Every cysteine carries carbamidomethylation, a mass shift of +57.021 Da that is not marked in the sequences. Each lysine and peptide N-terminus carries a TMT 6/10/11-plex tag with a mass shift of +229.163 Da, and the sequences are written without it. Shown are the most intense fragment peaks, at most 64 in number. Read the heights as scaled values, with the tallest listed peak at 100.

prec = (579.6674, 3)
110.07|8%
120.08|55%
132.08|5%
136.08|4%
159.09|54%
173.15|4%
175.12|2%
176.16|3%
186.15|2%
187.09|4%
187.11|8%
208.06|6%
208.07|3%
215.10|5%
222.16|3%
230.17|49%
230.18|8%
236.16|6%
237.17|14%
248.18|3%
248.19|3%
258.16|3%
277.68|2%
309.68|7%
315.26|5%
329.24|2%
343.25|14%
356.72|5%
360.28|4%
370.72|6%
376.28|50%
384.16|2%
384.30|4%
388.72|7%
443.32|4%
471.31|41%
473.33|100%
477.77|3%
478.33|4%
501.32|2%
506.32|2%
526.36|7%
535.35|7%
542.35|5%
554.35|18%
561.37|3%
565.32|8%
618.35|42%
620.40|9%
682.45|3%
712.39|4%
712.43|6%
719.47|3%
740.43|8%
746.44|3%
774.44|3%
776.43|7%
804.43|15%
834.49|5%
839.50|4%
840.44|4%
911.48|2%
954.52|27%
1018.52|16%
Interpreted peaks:
- y1, 376.28
- y2, 473.33
- y2(2+), 237.17
- y3, 620.40
- y4, 719.47
- y5, 834.49
- b1, 343.25
- b2, 471.31
- b3, 618.35
- b4, 804.43
- b6, 1018.52
- b3-CH4SO, 554.35
- b4-CH4SO, 740.43
- b5-CH4SO, 839.50
- b6-CH4SO, 954.52
- a1, 315.26
- a2, 443.32
- a4, 776.43
- internal VD-CO, 187.11
- internal VD, 215.10
- imm. F, 120.08
- imm. W, 159.09
- tag ion, 230.17
Assignment: LQM[+15.9949]WVDVFPK
Match probability: 0.99
Modifications: oxidation on M3 | Formula: C77[13C]8H131N15[15N]2O19S | Matched intensity: 76% | Cleavages seen: 9 of 9 | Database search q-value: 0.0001 | From protein: Myoferlin (MYOF, Q9NZM1) | Protein positions: 1760-1769 | Taxon: Homo sapiens | Observed mass: 1735.980 Da | Residues whose order the peaks leave open: none

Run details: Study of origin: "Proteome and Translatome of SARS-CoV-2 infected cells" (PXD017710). The sample was taken from Homo sapiens. Conditions of this sample: run type: fraction series; material: cells; fraction: 8. Digestion was done with trypsin. The mass spectrometer used was Q Exactive HF, with HCD as the fragmentation method.